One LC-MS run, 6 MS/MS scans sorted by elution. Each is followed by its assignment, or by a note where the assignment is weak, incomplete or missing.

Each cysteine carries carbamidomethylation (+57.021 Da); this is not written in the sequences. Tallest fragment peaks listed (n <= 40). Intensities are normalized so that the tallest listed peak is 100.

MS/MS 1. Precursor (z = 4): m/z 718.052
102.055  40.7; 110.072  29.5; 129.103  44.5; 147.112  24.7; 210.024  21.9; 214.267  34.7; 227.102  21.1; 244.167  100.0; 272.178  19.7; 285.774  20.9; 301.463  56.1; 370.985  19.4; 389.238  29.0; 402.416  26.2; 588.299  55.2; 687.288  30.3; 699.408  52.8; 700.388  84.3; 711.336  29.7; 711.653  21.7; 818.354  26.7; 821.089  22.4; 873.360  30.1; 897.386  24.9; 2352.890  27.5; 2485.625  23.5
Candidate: KDEGEGAGESDGAGDHPEPGQEMGDATPK picked at isotope +1 [0.60]; else something else [0.40]
Assignments:
imm(E) 102.055
imm(H) 110.072
y1-18 129.103
y1 147.112
b2-17 227.102
y2 244.167
y6 588.299
b7 687.288
b9 873.360
y18^2 897.386

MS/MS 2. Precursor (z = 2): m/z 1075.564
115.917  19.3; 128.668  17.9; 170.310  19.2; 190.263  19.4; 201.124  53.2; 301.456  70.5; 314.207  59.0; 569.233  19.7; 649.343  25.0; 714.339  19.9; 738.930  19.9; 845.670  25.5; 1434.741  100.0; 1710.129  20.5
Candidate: SLLAQTTPMTGAQSLSSGTVAK picked at isotope +1 [0.60]; else something else [0.40]
Assignments:
b2 201.124
b3 314.207
y7 649.343
y15 1434.741

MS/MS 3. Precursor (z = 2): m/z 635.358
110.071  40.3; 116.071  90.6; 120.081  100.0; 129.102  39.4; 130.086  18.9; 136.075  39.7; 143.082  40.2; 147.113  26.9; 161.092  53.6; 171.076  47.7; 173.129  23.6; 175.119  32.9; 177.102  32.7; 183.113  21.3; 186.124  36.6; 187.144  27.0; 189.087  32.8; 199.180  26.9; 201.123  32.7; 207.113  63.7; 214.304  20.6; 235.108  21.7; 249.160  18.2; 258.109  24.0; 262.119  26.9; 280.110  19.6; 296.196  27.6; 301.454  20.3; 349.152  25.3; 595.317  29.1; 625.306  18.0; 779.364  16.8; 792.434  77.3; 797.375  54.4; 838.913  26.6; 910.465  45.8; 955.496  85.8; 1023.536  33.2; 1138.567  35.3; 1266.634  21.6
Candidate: VTIYGVIQGYR picked at isotope +1 [0.80]; else something else [0.20]
Assignments:
imm(Y) 136.075
a2 173.129
y1 175.119
b2-18 183.113
b2 201.123
b3-18 296.196
int. QGY 349.152
y7 792.434
y8 955.496

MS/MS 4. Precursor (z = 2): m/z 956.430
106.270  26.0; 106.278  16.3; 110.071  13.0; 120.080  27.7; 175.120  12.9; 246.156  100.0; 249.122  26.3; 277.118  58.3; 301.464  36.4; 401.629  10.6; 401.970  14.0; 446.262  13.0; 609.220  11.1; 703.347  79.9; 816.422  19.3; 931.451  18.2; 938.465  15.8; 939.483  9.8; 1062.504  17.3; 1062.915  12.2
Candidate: FEVGEGETMDLPCGLEK picked at isotope +1 [0.90]
Matched intensity: 48%
Assignments:
imm(F) 120.080
a2 249.122
b2 277.118
y4 446.262
y6 703.347
y7 816.422
y8 931.451
y9 1062.504

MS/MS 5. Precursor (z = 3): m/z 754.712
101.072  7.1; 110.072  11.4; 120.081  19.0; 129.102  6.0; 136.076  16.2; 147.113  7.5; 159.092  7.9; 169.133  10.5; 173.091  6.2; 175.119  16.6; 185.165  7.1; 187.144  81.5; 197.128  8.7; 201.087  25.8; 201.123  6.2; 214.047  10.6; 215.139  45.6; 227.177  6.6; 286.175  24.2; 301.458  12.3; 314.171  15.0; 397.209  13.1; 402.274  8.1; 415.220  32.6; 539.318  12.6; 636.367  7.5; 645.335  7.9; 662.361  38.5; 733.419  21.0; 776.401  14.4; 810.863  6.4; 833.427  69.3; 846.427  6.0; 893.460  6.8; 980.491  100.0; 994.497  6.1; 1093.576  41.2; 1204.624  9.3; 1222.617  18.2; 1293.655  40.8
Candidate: WSPDLPVCTPITCPPPPTPK picked at isotope +2 [0.90]
Matched intensity: 10% | Source protein: Beta-2-glycoprotein 1 (APOH, A0A8D1VIU0)
Assignments:
y1-18 129.102
y1 147.113
imm(W) 159.092
y5 539.318
y6 636.367
y7 733.419
y8 893.460
y9 994.497
y11 1204.624

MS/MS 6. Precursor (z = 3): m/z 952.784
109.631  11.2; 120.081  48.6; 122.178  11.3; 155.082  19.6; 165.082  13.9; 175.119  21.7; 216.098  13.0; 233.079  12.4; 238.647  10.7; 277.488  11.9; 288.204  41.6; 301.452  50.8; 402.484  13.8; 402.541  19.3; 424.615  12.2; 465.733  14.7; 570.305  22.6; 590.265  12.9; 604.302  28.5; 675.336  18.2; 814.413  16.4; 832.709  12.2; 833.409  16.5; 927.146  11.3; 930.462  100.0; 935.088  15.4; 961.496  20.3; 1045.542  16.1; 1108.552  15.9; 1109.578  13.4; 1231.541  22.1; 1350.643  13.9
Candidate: GTRPGTPFFFLEASDGDEPGTANSDLR picked at isotope +2 [0.90]
Matched intensity: 60% | Source protein: Cadherin-16 (CDH16, A0A060AF33)
Assignments:
imm(F) 120.081
int. PG 155.082
y1 175.119
y2 288.204
y9^2 465.733
b6 570.305
y5 604.302
y6 675.336
b8 814.413
y8 833.409
y9 930.462
b9 961.496
b10 1108.552
y12 1231.541

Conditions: The sample material stems from Sus scrofa domesticus. The protein sample was treated with trypsin for digestion. Instrument = Q Exactive HF; fragmentation = HCD.